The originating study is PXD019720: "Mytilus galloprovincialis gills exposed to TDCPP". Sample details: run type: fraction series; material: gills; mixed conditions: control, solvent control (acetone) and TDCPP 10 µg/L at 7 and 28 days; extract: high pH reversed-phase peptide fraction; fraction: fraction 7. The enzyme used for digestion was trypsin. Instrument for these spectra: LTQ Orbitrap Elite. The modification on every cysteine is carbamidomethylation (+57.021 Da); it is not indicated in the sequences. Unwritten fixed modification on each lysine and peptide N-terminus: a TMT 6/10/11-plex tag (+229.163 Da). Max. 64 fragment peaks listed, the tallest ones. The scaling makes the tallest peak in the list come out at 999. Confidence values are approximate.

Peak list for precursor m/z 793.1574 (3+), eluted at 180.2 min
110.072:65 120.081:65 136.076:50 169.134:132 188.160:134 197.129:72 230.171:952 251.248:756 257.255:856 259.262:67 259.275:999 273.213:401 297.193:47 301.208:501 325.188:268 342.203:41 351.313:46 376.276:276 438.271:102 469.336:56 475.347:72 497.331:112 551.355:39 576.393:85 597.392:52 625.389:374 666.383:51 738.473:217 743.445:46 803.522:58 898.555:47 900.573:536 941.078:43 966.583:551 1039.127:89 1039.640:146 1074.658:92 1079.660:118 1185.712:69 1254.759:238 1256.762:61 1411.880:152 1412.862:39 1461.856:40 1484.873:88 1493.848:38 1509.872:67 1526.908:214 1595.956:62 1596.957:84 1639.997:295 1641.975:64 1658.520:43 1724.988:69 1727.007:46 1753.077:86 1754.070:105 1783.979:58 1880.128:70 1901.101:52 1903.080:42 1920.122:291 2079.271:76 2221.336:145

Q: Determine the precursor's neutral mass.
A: It is 2376.450 Da, since (m/z − 1.00728) × 3 gives that value.

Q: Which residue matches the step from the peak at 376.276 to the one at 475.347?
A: A difference of 99.071 is observed; it matches valine (V), residue mass 99.068.

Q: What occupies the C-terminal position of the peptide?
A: Lysine, i.e. K.

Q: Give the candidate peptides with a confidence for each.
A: APVQIIDIIERPGGLTVK
Confidence: 0.99
Lower-ranked matches: none found

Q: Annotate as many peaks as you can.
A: 230.171 (cleaved tag), 966.583 (b7), 900.573 (y7), 301.208 (b1), 273.213 (a1), 625.389 (b4), 1639.997 (y13), 376.276 (y1), 325.188 (internal PVQ), 738.473 (b5), 1526.908 (y12), 1411.880 (y11), 1039.640 (y8-NH3), 169.134 (internal PV-CO), 1079.660 (b8), 497.331 (b3), 1754.070 (y14 isotope), 438.271 (internal PVQI), 1039.127 (y17 2+), 1753.077 (y14), 576.393 (y3), 475.347 (y2), 197.129 (internal PV), 1185.712 (y9), 1509.872 (y12-NH3), 803.522 (y6), 469.336 (a3), 597.392 (a4), 666.383 (internal PVQIID), 941.078 (y15 2+), 342.203 (internal IID), 551.355 (internal PVQII)

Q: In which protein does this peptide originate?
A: Fibronectin type-III domain-containing protein (MGAL_10B059173, A0A8B6HQB7), residues 190 to 207.

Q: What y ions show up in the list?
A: y1, y2, y3, y6, y7, y9, y11, y12, y13, y14, y15 and y17.

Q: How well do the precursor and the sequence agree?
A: Calculated m/z 793.1576 implies an error of -0.3 ppm.

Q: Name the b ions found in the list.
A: b1, b3, b4, b5, b7 and b8.